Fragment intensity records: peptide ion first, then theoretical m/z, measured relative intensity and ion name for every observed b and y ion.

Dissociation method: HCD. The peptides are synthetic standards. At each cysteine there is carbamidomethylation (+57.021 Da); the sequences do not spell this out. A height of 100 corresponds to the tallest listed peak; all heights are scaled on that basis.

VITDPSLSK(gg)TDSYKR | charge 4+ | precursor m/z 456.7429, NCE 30
175.119 ... 11 y1
213.160 ... 21 b2
277.158 ... 7 y4 2+
303.214 ... 4 y2
314.207 ... 1 b3
366.856 ... 2 y8 3+
385.196 ... 5 y6 2+
404.551 ... 2 y9 3+
429.234 ... 9 b4
465.912 ... 100 y11 3+
504.255 ... 3 y12 3+
506.265 ... 13 y7 2+
526.287 ... 2 b5
549.781 ... 50 y8 2+
553.309 ... 15 y4
606.323 ... 33 y9 2+
613.319 ... 4 b6
649.839 ... 41 y10 2+
668.336 ... 11 y5
698.365 ... 89 y11 2+
755.878 ... 10 y12 2+
769.384 ... 23 y6
806.402 ... 6 y13 2+
1011.522 ... 3 y7
1098.554 ... 7 y8
1211.638 ... 1 y9

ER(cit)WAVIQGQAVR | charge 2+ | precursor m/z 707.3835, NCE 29
175.119 ... 8 y1
274.187 ... 3 y2
287.135 ... 23 b2
345.224 ... 7 y3
473.214 ... 11 b3
473.283 ... 5 y4
530.305 ... 35 y5
544.251 ... 7 b4
564.320 ... 6 y10 2+
643.320 ... 5 b5
658.363 ... 53 y6
756.404 ... 2 b6
771.447 ... 100 y7
870.516 ... 55 y8
941.553 ... 55 y9
1127.632 ... 75 y10

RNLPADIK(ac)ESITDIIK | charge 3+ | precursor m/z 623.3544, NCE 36
147.113 ... 8 y1
241.148 ... 2 b4 2+
260.197 ... 9 y2
271.151 ... 3 b2
373.281 ... 6 y3
384.235 ... 15 b3
475.775 ... 2 b8 2+
488.308 ... 7 y4
544.814 ... 2 y9 2+
552.325 ... 8 b5
589.356 ... 16 y5
667.352 ... 100 b6
702.440 ... 6 y6
780.436 ... 21 b7
789.472 ... 21 y7
799.456 ... 1 y14 2+
918.514 ... 20 y8
950.542 ... 5 b8
1079.584 ... 2 b9
1088.620 ... 7 y9

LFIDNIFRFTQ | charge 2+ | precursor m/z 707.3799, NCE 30
147.076 ... 31 y1
248.124 ... 22 y2
261.160 ... 5 b2
374.244 ... 3 b3
395.193 ... 6 y3
463.248 ... 4 y7 2+
489.271 ... 8 b4
551.294 ... 26 y4
603.314 ... 9 b5
698.362 ... 100 y5
716.398 ... 6 b6
811.446 ... 23 y6
925.489 ... 42 y7
1019.567 ... 12 b8
1040.516 ... 61 y8
1166.636 ... 10 b9
1267.683 ... 11 b10
1300.668 ... 9 y10